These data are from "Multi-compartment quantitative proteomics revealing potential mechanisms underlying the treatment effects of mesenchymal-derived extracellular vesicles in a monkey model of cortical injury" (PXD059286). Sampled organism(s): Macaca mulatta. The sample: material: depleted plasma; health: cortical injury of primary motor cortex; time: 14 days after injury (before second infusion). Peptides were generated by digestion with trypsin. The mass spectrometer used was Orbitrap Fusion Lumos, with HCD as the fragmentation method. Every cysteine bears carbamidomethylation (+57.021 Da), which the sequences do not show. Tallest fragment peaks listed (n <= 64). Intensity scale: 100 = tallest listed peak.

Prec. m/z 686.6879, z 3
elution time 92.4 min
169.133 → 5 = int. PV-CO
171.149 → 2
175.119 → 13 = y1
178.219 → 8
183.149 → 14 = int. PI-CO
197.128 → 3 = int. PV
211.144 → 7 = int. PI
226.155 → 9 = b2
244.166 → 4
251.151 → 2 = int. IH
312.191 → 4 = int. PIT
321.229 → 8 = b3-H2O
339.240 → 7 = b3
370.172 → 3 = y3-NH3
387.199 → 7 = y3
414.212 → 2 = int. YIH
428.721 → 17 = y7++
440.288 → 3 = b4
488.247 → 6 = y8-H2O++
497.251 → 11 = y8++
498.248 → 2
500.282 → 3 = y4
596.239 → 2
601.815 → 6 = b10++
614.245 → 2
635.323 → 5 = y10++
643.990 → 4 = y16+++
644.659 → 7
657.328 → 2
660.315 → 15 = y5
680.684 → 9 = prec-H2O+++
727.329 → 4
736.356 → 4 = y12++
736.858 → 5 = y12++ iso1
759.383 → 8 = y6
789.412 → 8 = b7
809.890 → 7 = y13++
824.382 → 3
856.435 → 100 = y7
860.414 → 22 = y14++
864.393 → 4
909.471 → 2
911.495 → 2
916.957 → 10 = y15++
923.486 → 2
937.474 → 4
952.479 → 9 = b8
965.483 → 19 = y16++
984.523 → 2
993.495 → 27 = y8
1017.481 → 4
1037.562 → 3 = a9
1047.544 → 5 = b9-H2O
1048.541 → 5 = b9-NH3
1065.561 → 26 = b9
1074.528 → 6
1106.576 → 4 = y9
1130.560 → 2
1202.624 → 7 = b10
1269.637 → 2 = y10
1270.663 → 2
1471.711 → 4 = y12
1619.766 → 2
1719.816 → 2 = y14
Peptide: KPITFSDYIHPVCLPDR
Certainty: 99%
Elemental formula: C94H144N24O26S; Calculated monoisotopic mass: 2057.0404 Da; Cleavages seen: 14 of 16; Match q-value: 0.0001; Stretches of unproven order: S6-D7, P15-D16